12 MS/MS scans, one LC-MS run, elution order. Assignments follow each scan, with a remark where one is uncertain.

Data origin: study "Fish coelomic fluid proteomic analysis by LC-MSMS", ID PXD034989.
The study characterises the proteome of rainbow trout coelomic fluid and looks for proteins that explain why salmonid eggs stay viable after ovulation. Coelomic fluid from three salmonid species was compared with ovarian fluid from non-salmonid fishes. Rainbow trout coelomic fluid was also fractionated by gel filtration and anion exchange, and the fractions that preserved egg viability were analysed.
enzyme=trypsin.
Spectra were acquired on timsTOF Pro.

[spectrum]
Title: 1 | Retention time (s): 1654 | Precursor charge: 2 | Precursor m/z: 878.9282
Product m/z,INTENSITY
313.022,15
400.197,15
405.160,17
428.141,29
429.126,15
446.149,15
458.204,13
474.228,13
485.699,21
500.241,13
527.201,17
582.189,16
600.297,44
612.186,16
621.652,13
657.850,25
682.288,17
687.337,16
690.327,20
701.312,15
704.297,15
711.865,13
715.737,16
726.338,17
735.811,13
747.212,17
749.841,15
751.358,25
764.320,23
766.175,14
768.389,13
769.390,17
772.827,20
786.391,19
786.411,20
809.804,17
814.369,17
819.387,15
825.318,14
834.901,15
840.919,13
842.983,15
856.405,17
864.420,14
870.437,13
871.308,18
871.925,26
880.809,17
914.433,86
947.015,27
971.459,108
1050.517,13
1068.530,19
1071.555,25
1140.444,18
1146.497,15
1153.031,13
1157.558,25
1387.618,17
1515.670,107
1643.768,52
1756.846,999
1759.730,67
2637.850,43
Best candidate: LKQDDSVGPGASYTYR [secure]
Peak annotations: parent+ (1756.85), y(9)+ (971.46), y(14)+ (1515.67), y(8)+ (914.43), y(15)+ (1643.77), b(5)+ (600.30), y(11)+ (1157.56), b(11)+ (1068.53), b(7)+ (786.39), y(13)+ (1387.62), b(6)+ (687.34), internal QDDS (446.15), b(7)-H2O+ (768.39), b(11)-H2O+ (1050.52)

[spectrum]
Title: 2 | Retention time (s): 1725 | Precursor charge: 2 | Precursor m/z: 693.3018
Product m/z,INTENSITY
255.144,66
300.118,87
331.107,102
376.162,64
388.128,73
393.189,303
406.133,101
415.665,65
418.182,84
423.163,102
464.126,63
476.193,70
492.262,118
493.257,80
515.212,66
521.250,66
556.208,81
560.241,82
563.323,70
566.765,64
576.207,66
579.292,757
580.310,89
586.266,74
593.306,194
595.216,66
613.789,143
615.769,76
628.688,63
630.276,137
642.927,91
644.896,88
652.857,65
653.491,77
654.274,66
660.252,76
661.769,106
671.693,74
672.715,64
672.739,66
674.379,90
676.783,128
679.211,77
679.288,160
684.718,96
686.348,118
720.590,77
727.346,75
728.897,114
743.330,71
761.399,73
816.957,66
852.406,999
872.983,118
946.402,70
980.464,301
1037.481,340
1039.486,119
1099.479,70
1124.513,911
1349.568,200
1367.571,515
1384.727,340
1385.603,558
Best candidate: C[+57.0215]TSGQC[+57.0215]LSVSMR [probable]; or C[+57.0215]TSGQC[+57.0215]VSISMR [outside chance]
Different peptides fit this precursor.
Peak annotations, taking the likeliest candidate: y(7)+ (852.41), y(10)+ (1124.51), y(5)+ (579.29), y(9)+ (1037.48), y(3)+ (393.19), y(8)+ (980.46), y(4)+ (492.26), b(3)-H2O+ (331.11), b(4)+ (406.13), b(4)-H2O+ (388.13), y(3)-NH3+ (376.16)

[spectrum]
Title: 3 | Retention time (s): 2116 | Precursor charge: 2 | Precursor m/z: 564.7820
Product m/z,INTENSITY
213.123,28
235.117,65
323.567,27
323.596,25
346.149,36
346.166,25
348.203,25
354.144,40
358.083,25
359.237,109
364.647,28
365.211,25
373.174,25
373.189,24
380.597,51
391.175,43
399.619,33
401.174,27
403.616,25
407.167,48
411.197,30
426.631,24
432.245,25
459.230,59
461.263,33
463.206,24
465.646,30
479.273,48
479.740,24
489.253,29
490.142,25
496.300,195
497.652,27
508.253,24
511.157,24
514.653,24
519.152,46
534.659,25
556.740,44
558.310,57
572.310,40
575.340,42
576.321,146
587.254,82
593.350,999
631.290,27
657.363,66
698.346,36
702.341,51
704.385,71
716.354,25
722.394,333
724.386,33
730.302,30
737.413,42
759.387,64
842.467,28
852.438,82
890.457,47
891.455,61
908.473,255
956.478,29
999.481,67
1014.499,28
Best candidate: GYWEPHLAR [secure]
Peak annotations: y(5)+ (593.35), y(6)+ (722.39), y(7)+ (908.47), y(4)+ (496.30), y(5)-NH3+ (576.32), y(3)+ (359.24), y(6)-H2O+ (704.39), internal PH (235.12), y(7)-NH3+ (891.46), y(4)-NH3+ (479.27), b(3)+ (407.17), y(7)-H2O+ (890.46), internal PHL (348.20)

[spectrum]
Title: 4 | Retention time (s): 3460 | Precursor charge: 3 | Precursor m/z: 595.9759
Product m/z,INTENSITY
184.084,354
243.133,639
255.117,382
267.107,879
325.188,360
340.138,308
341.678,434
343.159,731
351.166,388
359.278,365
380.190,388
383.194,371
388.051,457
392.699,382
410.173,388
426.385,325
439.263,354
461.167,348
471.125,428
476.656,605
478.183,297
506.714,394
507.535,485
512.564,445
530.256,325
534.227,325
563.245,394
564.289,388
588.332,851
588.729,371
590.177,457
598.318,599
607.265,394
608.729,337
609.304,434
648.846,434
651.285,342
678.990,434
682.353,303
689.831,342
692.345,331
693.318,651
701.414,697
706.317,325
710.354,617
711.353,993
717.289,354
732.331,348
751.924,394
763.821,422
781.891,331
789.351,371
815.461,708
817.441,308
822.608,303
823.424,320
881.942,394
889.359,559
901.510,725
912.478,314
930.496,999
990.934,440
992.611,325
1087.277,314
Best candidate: EHITQTFNNINDLVK [secure]
Peak annotations: b(2)+ (267.11), y(5)+ (588.33), internal IND (343.16), y(7)+ (815.46), y(6)+ (701.41), b(6)-NH3+ (693.32), b(6)+ (710.35), b(5)+ (609.30), b(3)+ (380.19), b(6)-H2O+ (692.35), y(8)-NH3+ (912.48)

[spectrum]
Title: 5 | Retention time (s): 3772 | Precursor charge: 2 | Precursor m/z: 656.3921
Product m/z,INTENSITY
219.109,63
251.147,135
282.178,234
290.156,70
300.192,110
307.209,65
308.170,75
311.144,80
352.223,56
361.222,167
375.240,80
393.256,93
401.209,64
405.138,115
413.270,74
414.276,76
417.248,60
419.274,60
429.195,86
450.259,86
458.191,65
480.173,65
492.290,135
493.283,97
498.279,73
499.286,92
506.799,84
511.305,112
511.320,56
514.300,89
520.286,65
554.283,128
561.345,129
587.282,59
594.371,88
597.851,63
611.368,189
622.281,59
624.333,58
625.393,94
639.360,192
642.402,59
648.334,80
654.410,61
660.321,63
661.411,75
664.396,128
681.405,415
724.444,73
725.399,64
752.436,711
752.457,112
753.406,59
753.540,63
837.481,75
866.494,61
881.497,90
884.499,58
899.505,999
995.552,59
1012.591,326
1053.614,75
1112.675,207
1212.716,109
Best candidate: VTVLFAGLHINK [secure]
Peak annotations: y(8)+ (899.51), y(7)+ (752.44), y(6)+ (681.41), y(9)+ (1012.59), b(3)-H2O+ (282.18), y(4)+ (511.31), b(3)+ (300.19), y(11)+ (1212.72), y(8)++ (450.26), y(9)++ (506.80), internal GLH (308.17), b(4)+ (413.27), y(9)-NH3++ (498.28), y(11)-H2O++ (597.85), y(9)-NH3+ (995.55)

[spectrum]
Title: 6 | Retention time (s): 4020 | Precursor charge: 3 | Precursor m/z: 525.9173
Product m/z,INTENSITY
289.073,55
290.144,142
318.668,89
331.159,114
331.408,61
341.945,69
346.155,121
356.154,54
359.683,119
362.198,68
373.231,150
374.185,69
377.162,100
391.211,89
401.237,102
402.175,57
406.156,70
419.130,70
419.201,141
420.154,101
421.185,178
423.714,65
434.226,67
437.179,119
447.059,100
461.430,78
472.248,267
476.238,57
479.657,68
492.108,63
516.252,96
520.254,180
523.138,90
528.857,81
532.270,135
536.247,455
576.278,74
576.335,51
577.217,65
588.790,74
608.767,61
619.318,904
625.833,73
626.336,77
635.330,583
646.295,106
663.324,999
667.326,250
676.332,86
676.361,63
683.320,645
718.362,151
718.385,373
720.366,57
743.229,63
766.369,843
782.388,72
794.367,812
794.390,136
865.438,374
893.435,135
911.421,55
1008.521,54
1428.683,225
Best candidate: FDRPFMVFVM[+15.9949]DR [secure]
Peak annotations: b(5)+ (663.32), y(5)-CH4SO+ (619.32), a(6)+ (766.37), b(6)+ (794.37), y(5)+ (683.32), a(5)+ (635.33), y(4)+ (536.25), a(7)+ (865.44), y(6)-CH4SO+ (718.39), y(4)-CH4SO+ (472.25), y(11)+ (1428.68), parent-NH3+++ (520.25), y(2)+ (290.14), b(3)+ (419.20), internal RPFM (532.27), b(7)+ (893.44), y(3)+ (437.18), b(5)-NH3+ (646.30), y(3)-NH3+ (420.15), b(4)+ (516.25), a(3)+ (391.21), y(6)+ (782.39), b(3)-NH3+ (402.18)

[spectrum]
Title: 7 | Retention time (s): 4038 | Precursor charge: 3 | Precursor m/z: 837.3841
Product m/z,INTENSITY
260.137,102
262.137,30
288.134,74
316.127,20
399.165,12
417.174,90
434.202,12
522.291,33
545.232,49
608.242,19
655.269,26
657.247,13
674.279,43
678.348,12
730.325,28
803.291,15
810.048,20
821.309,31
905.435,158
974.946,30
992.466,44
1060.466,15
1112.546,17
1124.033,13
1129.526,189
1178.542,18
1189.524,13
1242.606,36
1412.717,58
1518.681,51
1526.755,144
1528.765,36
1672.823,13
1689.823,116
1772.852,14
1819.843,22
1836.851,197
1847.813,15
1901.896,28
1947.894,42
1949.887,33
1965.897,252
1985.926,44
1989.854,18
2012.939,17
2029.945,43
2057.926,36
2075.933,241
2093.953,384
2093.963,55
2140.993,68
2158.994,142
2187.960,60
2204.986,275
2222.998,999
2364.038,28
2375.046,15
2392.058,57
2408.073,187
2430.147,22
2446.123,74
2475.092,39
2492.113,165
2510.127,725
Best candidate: TWEQEM[+15.9949]YNGLIHSPGNDFIDK [secure]
Peak annotations: y(19)+ (2223.00), parent+ (2510.13), y(19)-H2O+ (2204.99), y(17)+ (1965.90), y(18)-H2O+ (2075.93), y(16)+ (1836.85), y(10)+ (1129.53), y(8)+ (905.44), y(14)+ (1526.76), y(19)-CH4SO+ (2158.99), y(15)+ (1689.82), a(2)+ (260.14), b(3)+ (417.17), b(2)+ (288.13), y(13)+ (1412.72), y(20)-NH3+ (2392.06), y(18)+ (2093.96), b(12)+ (1518.68), b(4)+ (545.23), y(9)+ (992.47), b(5)+ (674.28), y(18)-CH4SO+ (2029.95), y(17)-H2O+ (1947.89), y(11)+ (1242.61), y(4)+ (522.29), b(6)+ (821.31), y(2)+ (262.14), y(17)-NH3++ (974.95), b(20)+ (2364.04), y(17)-CH4SO+ (1901.90), y(16)-NH3+ (1819.84), internal WE (316.13), b(6)-H2O+ (803.29), y(16)-CH4SO+ (1772.85), b(5)-NH3+ (657.25), b(3)-H2O+ (399.17), y(12)++ (678.35)

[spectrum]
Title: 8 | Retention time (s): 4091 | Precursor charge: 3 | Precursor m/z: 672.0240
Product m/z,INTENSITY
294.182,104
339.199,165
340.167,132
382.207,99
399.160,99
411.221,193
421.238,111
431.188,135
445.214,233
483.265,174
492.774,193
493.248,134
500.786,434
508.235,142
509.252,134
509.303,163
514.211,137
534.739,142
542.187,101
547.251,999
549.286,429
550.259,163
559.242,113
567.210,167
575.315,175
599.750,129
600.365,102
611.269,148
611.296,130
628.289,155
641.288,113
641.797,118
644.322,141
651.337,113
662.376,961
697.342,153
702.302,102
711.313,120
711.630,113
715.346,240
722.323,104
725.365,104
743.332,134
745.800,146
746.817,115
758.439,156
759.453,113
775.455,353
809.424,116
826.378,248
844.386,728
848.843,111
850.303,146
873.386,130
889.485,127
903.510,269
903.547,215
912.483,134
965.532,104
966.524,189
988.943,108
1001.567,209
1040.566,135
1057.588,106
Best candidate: TAINM[+15.9949]PAELGPQIITAETK [secure]
Peak annotations: b(5)+ (547.25), y(6)+ (662.38), b(8)+ (844.39), y(9)++ (500.79), y(5)+ (549.29), y(7)+ (775.46), y(8)+ (903.51), b(8)-H2O+ (826.38), b(7)+ (715.35), internal PAEL (411.22), internal PQI (339.20), y(10)-NH3+ (1040.57), y(17)-H2O++ (912.48), y(10)+ (1057.59), b(4)-H2O+ (382.21)

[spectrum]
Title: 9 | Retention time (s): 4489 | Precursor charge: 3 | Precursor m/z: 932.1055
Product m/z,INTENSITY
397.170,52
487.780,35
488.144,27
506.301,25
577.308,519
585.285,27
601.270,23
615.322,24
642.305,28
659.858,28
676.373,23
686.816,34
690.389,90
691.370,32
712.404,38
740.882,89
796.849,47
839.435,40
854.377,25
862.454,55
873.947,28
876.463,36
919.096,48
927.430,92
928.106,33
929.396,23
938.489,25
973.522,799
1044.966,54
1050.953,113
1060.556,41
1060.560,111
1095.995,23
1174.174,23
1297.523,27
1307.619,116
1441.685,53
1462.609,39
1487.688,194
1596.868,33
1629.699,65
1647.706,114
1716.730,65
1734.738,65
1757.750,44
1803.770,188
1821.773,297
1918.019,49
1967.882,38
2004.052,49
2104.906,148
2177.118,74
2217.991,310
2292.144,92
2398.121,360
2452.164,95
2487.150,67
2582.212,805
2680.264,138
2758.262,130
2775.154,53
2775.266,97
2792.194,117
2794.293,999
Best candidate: DPPSPPVHPEETGFC[+57.0215]SSPWIPYAAR [probable]
Peak annotations: parent+ (2794.29), y(23)+ (2582.21), y(8)+ (973.52), y(5)+ (577.31), y(21)+ (2398.12), b(20)+ (2217.99), b(17)+ (1821.77), b(14)+ (1487.69), b(17)-H2O+ (1803.77), b(19)+ (2104.91), y(11)+ (1307.62), b(15)+ (1647.71), y(6)+ (690.39), b(16)+ (1734.74), b(15)-H2O+ (1629.70), b(16)-H2O+ (1716.73), b(4)+ (397.17), y(9)+ (1060.56), y(17)+ (1967.88), y(7)+ (876.46), internal PSPPVH (615.32)

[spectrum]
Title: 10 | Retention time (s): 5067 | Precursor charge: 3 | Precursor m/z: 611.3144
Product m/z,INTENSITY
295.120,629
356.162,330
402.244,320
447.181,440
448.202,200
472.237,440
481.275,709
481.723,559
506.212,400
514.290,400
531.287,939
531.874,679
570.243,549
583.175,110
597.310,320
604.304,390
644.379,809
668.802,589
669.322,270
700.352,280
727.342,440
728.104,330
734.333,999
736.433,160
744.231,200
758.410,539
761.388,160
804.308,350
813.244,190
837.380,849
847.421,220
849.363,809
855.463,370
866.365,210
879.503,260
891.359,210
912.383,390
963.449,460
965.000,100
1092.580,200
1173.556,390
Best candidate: DLKDFDLNINLEVAGR [probable]
Peak annotations: b(6)+ (734.33), y(5)+ (531.29), y(6)+ (644.38), y(7)+ (758.41), b(4)+ (472.24), y(4)+ (402.24), b(7)+ (847.42)

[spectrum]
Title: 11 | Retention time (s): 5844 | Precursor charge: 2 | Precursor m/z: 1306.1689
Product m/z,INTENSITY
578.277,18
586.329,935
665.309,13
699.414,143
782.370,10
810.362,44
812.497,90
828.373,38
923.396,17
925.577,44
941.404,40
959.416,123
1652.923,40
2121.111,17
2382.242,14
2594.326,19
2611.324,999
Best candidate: TEFLSSYMPSTVDDIILIPGSLGR [probable]
Peak annotations: parent+ (2611.32), y(6)+ (586.33), y(7)+ (699.41), b(8)+ (959.42), y(8)+ (812.50), y(9)+ (925.58), b(7)-H2O+ (810.36), b(8)-H2O+ (941.40), y(16)+ (1652.92), b(7)+ (828.37), b(5)+ (578.28), y(20)+ (2121.11), b(6)+ (665.31)

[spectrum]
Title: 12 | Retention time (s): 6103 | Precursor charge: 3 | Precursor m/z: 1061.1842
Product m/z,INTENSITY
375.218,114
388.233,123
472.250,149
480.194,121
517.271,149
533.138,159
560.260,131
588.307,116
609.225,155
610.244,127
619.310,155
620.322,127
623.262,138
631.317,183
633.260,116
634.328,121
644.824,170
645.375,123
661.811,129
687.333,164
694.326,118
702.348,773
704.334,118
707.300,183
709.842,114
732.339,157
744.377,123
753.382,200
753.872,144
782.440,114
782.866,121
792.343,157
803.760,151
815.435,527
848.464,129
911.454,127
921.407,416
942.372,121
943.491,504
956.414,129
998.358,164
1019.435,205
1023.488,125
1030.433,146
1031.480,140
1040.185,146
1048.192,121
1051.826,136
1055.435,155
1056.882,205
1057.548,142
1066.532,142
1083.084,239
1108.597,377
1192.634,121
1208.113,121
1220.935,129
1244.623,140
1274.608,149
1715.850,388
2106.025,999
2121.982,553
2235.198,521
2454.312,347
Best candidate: GGVGDEVSLTAYITAALLELDGNTSDPM[+15.9949]VEK [uncertain]
Peak annotations: y(9)-NH3+ (1019.44), y(5)+ (619.31), b(13)-H2O+ (1244.62), y(3)+ (375.22)